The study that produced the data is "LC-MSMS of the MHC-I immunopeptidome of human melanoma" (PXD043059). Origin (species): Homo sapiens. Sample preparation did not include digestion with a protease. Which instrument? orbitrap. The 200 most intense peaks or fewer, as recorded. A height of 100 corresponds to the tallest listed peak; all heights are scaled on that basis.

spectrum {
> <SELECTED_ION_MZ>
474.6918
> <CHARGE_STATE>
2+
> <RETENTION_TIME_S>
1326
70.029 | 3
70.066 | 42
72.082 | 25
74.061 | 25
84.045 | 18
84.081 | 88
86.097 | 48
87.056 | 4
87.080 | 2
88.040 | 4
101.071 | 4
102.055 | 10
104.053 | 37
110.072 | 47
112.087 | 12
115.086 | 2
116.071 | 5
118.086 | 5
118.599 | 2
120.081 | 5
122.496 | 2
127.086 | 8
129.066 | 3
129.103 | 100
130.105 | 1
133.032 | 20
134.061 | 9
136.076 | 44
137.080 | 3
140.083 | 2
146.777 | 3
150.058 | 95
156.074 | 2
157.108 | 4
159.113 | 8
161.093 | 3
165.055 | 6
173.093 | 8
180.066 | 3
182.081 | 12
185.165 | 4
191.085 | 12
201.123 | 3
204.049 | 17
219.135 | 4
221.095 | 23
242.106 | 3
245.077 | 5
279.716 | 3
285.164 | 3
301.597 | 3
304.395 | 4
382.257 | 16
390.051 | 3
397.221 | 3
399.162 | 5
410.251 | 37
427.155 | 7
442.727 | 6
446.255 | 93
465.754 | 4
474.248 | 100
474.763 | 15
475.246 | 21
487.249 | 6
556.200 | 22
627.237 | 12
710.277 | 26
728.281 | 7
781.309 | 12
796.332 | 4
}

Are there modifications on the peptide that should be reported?
No, there is none to report.

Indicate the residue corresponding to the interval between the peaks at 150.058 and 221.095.
The step is 71.037; alanine (A) has residue mass 71.037 and matches it.

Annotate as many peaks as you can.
{"150.058": "y1", "221.095": "y2", "427.155": "b4", "556.200": "b5", "627.237": "b6", "728.281": "b7", "710.277": "b7-H2O", "781.309": "b8-H2O", "399.162": "a4", "74.061": "imm T", "84.045": "imm E-H2O", "88.040": "imm D", "102.055": "imm E", "104.053": "imm M", "110.072": "imm H"}

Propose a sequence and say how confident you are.
  SSDHEATAM: secure, 99%